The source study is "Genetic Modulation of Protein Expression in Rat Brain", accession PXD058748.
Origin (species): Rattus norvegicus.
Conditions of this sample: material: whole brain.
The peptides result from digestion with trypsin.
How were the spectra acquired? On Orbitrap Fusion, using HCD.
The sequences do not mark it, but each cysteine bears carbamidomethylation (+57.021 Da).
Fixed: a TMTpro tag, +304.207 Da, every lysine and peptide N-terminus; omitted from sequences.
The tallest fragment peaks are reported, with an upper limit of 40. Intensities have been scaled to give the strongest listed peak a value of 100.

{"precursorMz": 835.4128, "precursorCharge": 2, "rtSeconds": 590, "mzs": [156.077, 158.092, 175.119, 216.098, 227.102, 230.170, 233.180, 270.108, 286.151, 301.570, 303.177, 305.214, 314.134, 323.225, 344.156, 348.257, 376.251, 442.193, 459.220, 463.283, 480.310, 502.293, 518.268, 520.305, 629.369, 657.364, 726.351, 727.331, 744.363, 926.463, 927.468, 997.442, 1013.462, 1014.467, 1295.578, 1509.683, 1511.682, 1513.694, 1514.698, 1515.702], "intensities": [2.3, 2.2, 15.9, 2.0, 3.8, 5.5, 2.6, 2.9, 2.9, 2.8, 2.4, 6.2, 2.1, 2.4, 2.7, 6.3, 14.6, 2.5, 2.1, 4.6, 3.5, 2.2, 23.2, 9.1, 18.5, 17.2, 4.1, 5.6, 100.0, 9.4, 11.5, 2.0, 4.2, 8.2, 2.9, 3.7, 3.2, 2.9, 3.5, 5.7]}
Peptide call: ASGHPGDPESQQR
Estimated confidence: 99%
Chemical formula: C62[13C]7H109N21[15N]2O25
Theoretical neutral mass: 1668.8141 Da
Explained intensity: 80%
Bonds covered: 8 of 12
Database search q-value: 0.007
Observed mass: 1668.811 Da
Order not shown by the fragments: P5-D7, P8-E9, S10-Q11
Matched peaks:
175.12,y1
303.18,y2
518.27,y4
744.36,y6
1013.46,y9
376.25,b1
463.28,b2
520.31,b3
657.36,b4
926.46,b7
158.09,y1-NH3
286.15,y2-NH3
726.35,y6-H2O
727.33,y6-NH3
502.29,b3-H2O
348.26,a1
629.37,a4
216.10,int SQ
227.10,int PE
270.11,int PGD
314.13,int PES
344.16,int SQQ
442.19,int PESQ
305.21,whole tag